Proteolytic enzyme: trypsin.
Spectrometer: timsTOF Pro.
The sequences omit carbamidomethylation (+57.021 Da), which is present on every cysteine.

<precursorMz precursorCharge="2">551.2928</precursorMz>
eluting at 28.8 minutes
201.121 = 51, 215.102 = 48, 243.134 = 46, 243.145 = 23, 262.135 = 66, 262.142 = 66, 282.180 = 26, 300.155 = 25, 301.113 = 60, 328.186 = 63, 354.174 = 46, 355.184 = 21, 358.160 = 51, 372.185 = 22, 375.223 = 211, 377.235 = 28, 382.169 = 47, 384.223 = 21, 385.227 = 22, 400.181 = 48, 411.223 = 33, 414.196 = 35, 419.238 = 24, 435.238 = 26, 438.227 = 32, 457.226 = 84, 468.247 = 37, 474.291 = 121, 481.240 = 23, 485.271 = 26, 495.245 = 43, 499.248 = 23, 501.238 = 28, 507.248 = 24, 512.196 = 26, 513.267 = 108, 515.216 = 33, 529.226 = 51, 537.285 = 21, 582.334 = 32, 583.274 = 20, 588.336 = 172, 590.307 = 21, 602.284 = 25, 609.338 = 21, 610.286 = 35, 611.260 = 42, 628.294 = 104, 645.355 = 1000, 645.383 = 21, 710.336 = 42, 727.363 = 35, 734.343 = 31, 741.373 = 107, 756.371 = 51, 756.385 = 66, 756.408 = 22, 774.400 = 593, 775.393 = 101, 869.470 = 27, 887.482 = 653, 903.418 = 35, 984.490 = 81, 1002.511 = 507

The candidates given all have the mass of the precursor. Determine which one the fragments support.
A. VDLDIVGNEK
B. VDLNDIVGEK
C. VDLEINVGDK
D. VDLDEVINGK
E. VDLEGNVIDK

Best fit: E

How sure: confident
Peak identities:
| m/z | ion |
|---|---|
| 645.355 | y6 |
| 887.482 | y8 |
| 774.400 | y7 |
| 1002.511 | y9 |
| 375.223 | y3 |
| 588.336 | y5 |
| 474.291 | y4 |
| 628.294 | b6 |
| 457.226 | b4 |
| 984.490 | y9-H2O |
| 756.385 | y7-H2O |
| 262.142 | y2 |
| 328.186 | b3 |
| 301.113 | EGN internal |
| 358.160 | DLE internal |
| 215.102 | b2 |
| 400.181 | EGNV internal |
| 243.134 | LE internal |
| 710.336 | b7-NH3 |
| 414.196 | LEGN internal |
| 610.286 | b6-H2O |
| 727.363 | b7 |
| 869.470 | y8-H2O |
| 435.238 | y8-H2O²⁺ |
| 300.155 | LEG internal |
| 384.223 | GNVI internal |